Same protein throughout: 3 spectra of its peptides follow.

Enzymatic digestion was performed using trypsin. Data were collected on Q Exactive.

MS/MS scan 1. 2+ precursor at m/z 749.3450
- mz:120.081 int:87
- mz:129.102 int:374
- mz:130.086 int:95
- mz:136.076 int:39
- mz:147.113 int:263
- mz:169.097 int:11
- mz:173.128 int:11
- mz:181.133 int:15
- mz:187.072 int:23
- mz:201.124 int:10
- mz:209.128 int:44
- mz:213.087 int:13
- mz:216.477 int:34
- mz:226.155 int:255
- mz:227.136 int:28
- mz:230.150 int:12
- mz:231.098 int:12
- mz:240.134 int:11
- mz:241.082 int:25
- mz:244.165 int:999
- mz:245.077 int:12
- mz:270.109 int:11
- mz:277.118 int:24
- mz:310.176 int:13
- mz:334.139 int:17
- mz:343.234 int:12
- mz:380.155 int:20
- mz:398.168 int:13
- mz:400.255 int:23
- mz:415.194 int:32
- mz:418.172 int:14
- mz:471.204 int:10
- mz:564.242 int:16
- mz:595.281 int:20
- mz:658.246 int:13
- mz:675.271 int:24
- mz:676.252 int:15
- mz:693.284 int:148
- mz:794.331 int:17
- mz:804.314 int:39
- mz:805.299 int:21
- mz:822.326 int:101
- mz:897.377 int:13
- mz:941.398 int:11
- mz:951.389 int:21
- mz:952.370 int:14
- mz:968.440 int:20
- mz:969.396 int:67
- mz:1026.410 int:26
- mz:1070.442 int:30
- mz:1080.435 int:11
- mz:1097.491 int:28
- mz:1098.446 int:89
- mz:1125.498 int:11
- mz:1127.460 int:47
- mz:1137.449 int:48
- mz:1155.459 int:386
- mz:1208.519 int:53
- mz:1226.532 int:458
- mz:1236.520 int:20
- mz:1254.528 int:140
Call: EERYDEFEGVPK
P(correct): 99%
Assignments:
- mz:120.081 int:87 [imm F]
- mz:129.102 int:374 [y1-H2O]
- mz:130.086 int:95 [y1-NH3]
- mz:136.076 int:39 [imm Y]
- mz:147.113 int:263 [y1]
- mz:169.097 int:11 [?]
- mz:173.128 int:11 [?]
- mz:181.133 int:15 [?]
- mz:187.072 int:23 [internal EG]
- mz:201.124 int:10 [?]
- mz:209.128 int:44 [?]
- mz:213.087 int:13 [?]
- mz:216.477 int:34 [?]
- mz:226.155 int:255 [y2-H2O]
- mz:227.136 int:28 [y2-NH3]
- mz:230.150 int:12 [?]
- mz:231.098 int:12 [a2]
- mz:240.134 int:11 [?]
- mz:241.082 int:25 [b2-H2O]
- mz:244.165 int:999 [y2]
- mz:245.077 int:12 [internal DE]
- mz:270.109 int:11 [?]
- mz:277.118 int:24 [internal EF]
- mz:310.176 int:13 [?]
- mz:334.139 int:17 [internal FEG]
- mz:343.234 int:12 [y3]
- mz:380.155 int:20 [?]
- mz:398.168 int:13 [b3-NH3]
- mz:400.255 int:23 [y4]
- mz:415.194 int:32 [b3]
- mz:418.172 int:14 [?]
- mz:471.204 int:10 [?]
- mz:564.242 int:16 [internal ERYD]
- mz:595.281 int:20 [?]
- mz:658.246 int:13 [?]
- mz:675.271 int:24 [b5-H2O]
- mz:676.252 int:15 [b5-NH3]
- mz:693.284 int:148 [b5]
- mz:794.331 int:17 [a6]
- mz:804.314 int:39 [b6-H2O]
- mz:805.299 int:21 [b6-NH3]
- mz:822.326 int:101 [b6]
- mz:897.377 int:13 [?]
- mz:941.398 int:11 [a7]
- mz:951.389 int:21 [b7-H2O]
- mz:952.370 int:14 [b7-NH3]
- mz:968.440 int:20 [?]
- mz:969.396 int:67 [b7]
- mz:1026.410 int:26 [?]
- mz:1070.442 int:30 [a8]
- mz:1080.435 int:11 [b8-H2O]
- mz:1097.491 int:28 [?]
- mz:1098.446 int:89 [b8]
- mz:1125.498 int:11 [?]
- mz:1127.460 int:47 [a9]
- mz:1137.449 int:48 [b9-H2O]
- mz:1155.459 int:386 [b9]
- mz:1208.519 int:53 [?]
- mz:1226.532 int:458 [a10]
- mz:1236.520 int:20 [b10-H2O]
- mz:1254.528 int:140 [b10]

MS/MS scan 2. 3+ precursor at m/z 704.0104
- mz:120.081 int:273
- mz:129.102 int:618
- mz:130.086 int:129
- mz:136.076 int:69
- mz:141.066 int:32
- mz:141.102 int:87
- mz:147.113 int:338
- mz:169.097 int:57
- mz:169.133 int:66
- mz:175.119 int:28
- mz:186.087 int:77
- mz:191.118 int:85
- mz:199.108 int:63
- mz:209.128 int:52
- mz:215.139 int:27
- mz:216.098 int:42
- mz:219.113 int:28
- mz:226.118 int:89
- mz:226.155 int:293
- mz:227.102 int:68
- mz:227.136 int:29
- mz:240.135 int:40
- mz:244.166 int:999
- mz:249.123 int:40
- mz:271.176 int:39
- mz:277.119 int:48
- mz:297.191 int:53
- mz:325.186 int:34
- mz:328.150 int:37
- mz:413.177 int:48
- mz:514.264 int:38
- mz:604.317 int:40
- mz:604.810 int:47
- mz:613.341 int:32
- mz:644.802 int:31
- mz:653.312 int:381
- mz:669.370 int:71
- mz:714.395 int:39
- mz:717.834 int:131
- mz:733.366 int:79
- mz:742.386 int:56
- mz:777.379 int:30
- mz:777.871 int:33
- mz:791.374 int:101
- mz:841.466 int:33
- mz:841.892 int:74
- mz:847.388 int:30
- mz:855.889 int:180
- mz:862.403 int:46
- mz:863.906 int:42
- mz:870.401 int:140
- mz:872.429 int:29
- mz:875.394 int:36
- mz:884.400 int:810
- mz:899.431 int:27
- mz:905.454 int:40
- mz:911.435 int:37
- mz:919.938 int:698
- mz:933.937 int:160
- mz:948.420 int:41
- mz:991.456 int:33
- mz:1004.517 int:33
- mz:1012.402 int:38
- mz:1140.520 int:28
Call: GGALTGREERYDEFEGVPK
P(correct): 98%
Assignments:
- mz:120.081 int:273 [imm F]
- mz:129.102 int:618 [y1-H2O]
- mz:130.086 int:129 [y1-NH3]
- mz:136.076 int:69 [imm Y]
- mz:141.066 int:32 [?]
- mz:141.102 int:87 [?]
- mz:147.113 int:338 [y1]
- mz:169.097 int:57 [?]
- mz:169.133 int:66 [?]
- mz:175.119 int:28 [?]
- mz:186.087 int:77 [b3]
- mz:191.118 int:85 [?]
- mz:199.108 int:63 [?]
- mz:209.128 int:52 [?]
- mz:215.139 int:27 [internal LT]
- mz:216.098 int:42 [?]
- mz:219.113 int:28 [?]
- mz:226.118 int:89 [?]
- mz:226.155 int:293 [y2-H2O]
- mz:227.102 int:68 [?]
- mz:227.136 int:29 [y2-NH3]
- mz:240.135 int:40 [?]
- mz:244.166 int:999 [y2]
- mz:249.123 int:40 [internal EF-CO]
- mz:271.176 int:39 [?]
- mz:277.119 int:48 [internal EF]
- mz:297.191 int:53 [?]
- mz:325.186 int:34 [?]
- mz:328.150 int:37 [?]
- mz:413.177 int:48 [?]
- mz:514.264 int:38 [b10++]
- mz:604.317 int:40 [?]
- mz:604.810 int:47 [?]
- mz:613.341 int:32 [b7]
- mz:644.802 int:31 [b12-NH3++]
- mz:653.312 int:381 [b12++]
- mz:669.370 int:71 [?]
- mz:714.395 int:39 [?]
- mz:717.834 int:131 [b13++]
- mz:733.366 int:79 [?]
- mz:742.386 int:56 [b8]
- mz:777.379 int:30 [?]
- mz:777.871 int:33 [?]
- mz:791.374 int:101 [b14++]
- mz:841.466 int:33 [?]
- mz:841.892 int:74 [?]
- mz:847.388 int:30 [?]
- mz:855.889 int:180 [b15++]
- mz:862.403 int:46 [?]
- mz:863.906 int:42 [?]
- mz:870.401 int:140 [?]
- mz:872.429 int:29 [?]
- mz:875.394 int:36 [b16-H2O++]
- mz:884.400 int:810 [b16++]
- mz:899.431 int:27 [?]
- mz:905.454 int:40 [?]
- mz:911.435 int:37 [?]
- mz:919.938 int:698 [?]
- mz:933.937 int:160 [b17++]
- mz:948.420 int:41 [?]
- mz:991.456 int:33 [?]
- mz:1004.517 int:33 [?]
- mz:1012.402 int:38 [?]
- mz:1140.520 int:28 [?]

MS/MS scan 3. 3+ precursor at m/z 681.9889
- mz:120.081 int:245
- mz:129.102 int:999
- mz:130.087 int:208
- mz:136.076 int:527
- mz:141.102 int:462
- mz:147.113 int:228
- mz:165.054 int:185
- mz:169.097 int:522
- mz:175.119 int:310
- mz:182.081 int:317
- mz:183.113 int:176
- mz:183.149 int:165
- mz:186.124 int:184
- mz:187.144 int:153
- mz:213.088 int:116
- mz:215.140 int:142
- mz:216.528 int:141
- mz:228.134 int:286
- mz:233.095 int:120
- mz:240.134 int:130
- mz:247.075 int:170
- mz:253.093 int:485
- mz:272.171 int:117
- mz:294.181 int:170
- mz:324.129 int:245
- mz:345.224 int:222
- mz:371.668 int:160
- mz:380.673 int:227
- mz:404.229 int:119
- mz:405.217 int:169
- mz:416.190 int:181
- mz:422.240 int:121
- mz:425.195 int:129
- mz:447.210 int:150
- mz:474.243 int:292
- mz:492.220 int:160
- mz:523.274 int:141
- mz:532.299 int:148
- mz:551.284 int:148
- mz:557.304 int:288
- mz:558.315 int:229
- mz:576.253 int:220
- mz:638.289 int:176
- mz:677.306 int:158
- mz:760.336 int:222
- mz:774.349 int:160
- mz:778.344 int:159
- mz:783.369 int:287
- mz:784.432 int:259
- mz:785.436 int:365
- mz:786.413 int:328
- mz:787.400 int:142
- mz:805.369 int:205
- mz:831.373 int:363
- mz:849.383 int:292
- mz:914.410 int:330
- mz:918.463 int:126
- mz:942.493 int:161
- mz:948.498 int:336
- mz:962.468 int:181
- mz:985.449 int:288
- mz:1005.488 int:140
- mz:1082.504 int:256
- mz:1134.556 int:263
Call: ATHHETTALPAMTMEQFK
P(correct): 90%
Assignments:
- mz:120.081 int:245 [imm F]
- mz:129.102 int:999 [y1-H2O]
- mz:130.087 int:208 [y1-NH3]
- mz:136.076 int:527 [?]
- mz:141.102 int:462 [?]
- mz:147.113 int:228 [y1]
- mz:165.054 int:185 [?]
- mz:169.097 int:522 [?]
- mz:175.119 int:310 [?]
- mz:182.081 int:317 [?]
- mz:183.113 int:176 [?]
- mz:183.149 int:165 [?]
- mz:186.124 int:184 [?]
- mz:187.144 int:153 [?]
- mz:213.088 int:116 [?]
- mz:215.140 int:142 [?]
- mz:216.528 int:141 [?]
- mz:228.134 int:286 [?]
- mz:233.095 int:120 [?]
- mz:240.134 int:130 [?]
- mz:247.075 int:170 [?]
- mz:253.093 int:485 [?]
- mz:272.171 int:117 [?]
- mz:294.181 int:170 [y2]
- mz:324.129 int:245 [?]
- mz:345.224 int:222 [?]
- mz:371.668 int:160 [?]
- mz:380.673 int:227 [b7-H2O++]
- mz:404.229 int:119 [y3-H2O]
- mz:405.217 int:169 [y3-NH3]
- mz:416.190 int:181 [b8-H2O++]
- mz:422.240 int:121 [y3]
- mz:425.195 int:129 [b8++]
- mz:447.210 int:150 [b4]
- mz:474.243 int:292 [?]
- mz:492.220 int:160 [?]
- mz:523.274 int:141 [?]
- mz:532.299 int:148 [?]
- mz:551.284 int:148 [y4]
- mz:557.304 int:288 [?]
- mz:558.315 int:229 [?]
- mz:576.253 int:220 [b5]
- mz:638.289 int:176 [?]
- mz:677.306 int:158 [b6]
- mz:760.336 int:222 [b7-H2O]
- mz:774.349 int:160 [?]
- mz:778.344 int:159 [b7]
- mz:783.369 int:287 [y6]
- mz:784.432 int:259 [?]
- mz:785.436 int:365 [?]
- mz:786.413 int:328 [?]
- mz:787.400 int:142 [?]
- mz:805.369 int:205 [?]
- mz:831.373 int:363 [b8-H2O]
- mz:849.383 int:292 [b8]
- mz:914.410 int:330 [y7]
- mz:918.463 int:126 [?]
- mz:942.493 int:161 [?]
- mz:948.498 int:336 [?]
- mz:962.468 int:181 [b9]
- mz:985.449 int:288 [y8]
- mz:1005.488 int:140 [?]
- mz:1082.504 int:256 [y9]
- mz:1134.556 int:263 [?]

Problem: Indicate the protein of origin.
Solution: Allergen (AA0117_g257, A0A177DTM5, Alternaria alternata).

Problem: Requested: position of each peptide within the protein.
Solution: ATHHETTALPAMTMEQFK (164-181), GGALTGREERYDEFEGVPK (184-202), EERYDEFEGVPK (191-202).

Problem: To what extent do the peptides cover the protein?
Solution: Coverage = 37/398 residues = 9%.